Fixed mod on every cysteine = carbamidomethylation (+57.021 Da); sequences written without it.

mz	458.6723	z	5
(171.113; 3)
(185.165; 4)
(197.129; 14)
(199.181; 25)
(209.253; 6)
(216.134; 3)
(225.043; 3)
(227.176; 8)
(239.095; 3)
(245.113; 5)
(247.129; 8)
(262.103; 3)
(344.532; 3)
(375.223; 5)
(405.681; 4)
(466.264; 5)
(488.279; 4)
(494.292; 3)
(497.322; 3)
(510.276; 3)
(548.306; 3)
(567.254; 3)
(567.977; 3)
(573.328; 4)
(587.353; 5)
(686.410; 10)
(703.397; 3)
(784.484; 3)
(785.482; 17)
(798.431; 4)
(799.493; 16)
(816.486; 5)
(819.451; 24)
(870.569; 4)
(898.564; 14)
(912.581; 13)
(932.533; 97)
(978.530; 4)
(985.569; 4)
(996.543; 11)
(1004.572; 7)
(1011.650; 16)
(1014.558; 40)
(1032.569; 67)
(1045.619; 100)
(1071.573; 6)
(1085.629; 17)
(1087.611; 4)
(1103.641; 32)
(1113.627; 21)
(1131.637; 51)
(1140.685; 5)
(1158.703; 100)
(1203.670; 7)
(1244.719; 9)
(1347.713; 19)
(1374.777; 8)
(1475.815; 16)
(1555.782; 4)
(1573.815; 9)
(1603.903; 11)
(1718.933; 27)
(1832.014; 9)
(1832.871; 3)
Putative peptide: GSSKKVKTDTVLILCRKKVE
Probability: 99%
Modifications: only the fixed ones | Molecular formula: C99H181N29O30S | Mass error: +0.1 ppm | Explained intensity: 66% | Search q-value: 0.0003 | Measured neutral mass: 2288.325 Da
Identified fragments:
247.129,y2+
375.223,y3+
819.451,y6+
932.533,y7+
1045.619,y8+
1158.703,y9+
488.279,b5+
587.353,b6+
816.486,b8+
466.264,b9++
1032.569,b10+
1131.637,b11+
1244.719,b12+
1140.685,y9-H2O+
1014.558,b10-H2O+
1113.627,b11-H2O+
1004.572,a10+
1103.641,a11+
199.181,LI-CO internal
216.134,SK internal
227.176,LI internal
573.328,CRKK internal

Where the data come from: The analysed material came from Homo sapiens. Sample conditions: strain: HEK 293T cells (expression host); material: purified recombinant Sgk3 protein; extract: GluC digest. The proteins underwent Glu-C digestion. The mass spectrometer used for acquisition was Q Exactive. Processing: isotope clusters collapsed and converted to charge 1; other peaks left as measured.